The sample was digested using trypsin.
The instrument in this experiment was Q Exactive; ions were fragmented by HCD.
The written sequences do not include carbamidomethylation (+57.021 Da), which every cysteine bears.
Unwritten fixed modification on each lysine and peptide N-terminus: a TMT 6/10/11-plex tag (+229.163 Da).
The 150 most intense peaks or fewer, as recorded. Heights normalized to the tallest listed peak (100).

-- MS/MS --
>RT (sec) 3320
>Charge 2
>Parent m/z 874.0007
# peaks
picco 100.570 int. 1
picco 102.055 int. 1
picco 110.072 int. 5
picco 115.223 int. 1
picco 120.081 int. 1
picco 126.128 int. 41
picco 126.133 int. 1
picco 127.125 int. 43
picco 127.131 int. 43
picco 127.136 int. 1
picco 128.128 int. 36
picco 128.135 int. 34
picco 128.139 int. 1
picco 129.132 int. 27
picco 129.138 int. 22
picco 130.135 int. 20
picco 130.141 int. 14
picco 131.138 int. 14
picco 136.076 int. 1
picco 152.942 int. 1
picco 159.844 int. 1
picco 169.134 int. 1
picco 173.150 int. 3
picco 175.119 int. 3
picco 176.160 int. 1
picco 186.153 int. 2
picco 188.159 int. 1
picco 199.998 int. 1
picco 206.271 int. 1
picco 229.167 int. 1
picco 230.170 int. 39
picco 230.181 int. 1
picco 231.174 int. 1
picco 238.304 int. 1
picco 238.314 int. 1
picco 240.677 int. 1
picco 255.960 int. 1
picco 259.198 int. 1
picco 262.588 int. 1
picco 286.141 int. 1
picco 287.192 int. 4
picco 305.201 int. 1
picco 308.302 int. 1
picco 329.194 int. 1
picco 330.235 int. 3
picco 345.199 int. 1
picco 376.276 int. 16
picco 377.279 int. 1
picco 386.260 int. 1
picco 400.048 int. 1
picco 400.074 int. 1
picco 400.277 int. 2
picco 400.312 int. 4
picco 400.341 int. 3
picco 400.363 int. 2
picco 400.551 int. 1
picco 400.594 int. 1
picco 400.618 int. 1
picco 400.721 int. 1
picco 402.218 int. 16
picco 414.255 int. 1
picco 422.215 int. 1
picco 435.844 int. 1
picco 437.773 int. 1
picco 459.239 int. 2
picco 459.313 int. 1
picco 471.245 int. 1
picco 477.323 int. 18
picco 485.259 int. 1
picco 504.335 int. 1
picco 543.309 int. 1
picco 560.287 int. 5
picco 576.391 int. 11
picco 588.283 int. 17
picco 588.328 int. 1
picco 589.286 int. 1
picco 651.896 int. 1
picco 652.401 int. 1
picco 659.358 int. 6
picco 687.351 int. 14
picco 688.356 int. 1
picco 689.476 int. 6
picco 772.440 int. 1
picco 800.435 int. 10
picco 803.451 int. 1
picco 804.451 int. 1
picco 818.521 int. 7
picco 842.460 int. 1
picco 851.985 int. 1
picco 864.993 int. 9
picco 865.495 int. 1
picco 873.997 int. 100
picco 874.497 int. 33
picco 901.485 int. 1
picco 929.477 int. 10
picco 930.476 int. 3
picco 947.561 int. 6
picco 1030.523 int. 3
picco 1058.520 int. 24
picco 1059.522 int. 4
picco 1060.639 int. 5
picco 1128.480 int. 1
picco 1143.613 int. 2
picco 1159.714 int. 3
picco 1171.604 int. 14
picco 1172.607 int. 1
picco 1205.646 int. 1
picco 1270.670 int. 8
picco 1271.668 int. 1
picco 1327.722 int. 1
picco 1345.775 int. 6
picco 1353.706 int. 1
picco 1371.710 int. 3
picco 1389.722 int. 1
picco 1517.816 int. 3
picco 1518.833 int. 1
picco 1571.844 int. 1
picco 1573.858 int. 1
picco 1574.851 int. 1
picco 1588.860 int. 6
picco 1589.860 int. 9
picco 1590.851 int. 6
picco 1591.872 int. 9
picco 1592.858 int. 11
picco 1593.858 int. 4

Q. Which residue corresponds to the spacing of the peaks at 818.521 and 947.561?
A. Gap: 129.040 | Match: glutamate (E) | Residue mass: 129.043

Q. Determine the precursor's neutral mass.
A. The m/z less the proton mass (1.00728), all multiplied by 2, is 1745.987 Da.

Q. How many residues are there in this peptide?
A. Its length is 12 residues.

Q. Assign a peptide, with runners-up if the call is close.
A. GDGEVLEEIVTK (0.99)

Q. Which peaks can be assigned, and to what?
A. {"102.055": "E immonium", "126.128": "tag reporter", "126.133": "tag reporter", "127.125": "tag reporter", "127.131": "tag reporter", "127.136": "tag reporter", "128.128": "tag reporter", "128.135": "tag reporter", "128.139": "tag reporter", "129.132": "tag reporter", "129.138": "tag reporter", "130.135": "tag reporter", "130.141": "tag reporter", "131.138": "tag reporter", "230.170": "tag ion", "231.174": "tag ion isotope", "259.198": "a1", "286.141": "int GEV", "287.192": "b1", "376.276": "y1", "377.279": "y1 isotope", "402.218": "b2", "459.239": "b3", "459.313": "y2-H2O", "471.245": "int EVLE", "477.323": "y2", "485.259": "int LEEI", "560.287": "a4", "576.391": "y3", "588.283": "b4", "589.286": "b4 isotope", "659.358": "a5", "687.351": "b5", "688.356": "b5 isotope", "689.476": "y4", "772.440": "a6", "800.435": "b6", "818.521": "y5", "864.993": "precursor-H2O(2+)", "865.495": "precursor-H2O(2+) isotope", "873.997": "precursor(2+)", "874.497": "precursor(2+) isotope", "901.485": "a7", "929.477": "b7", "930.476": "b7 isotope", "947.561": "y6", "1030.523": "a8", "1058.520": "b8", "1059.522": "b8 isotope", "1060.639": "y7", "1143.613": "a9", "1159.714": "y8", "1171.604": "b9", "1172.607": "b9 isotope", "1270.670": "b10", "1271.668": "b10 isotope", "1345.775": "y10", "1353.706": "b11-H2O", "1371.710": "b11"}

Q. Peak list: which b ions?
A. b1, b2, b3, b4, b5, b6, b7, b8, b9, b10 and b11.

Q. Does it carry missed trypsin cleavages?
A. Zero.

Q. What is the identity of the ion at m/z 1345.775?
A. Peak at m/z 1345.775, assigned y10: the last 10 residues (GEVLEEIVTK), charge 1+.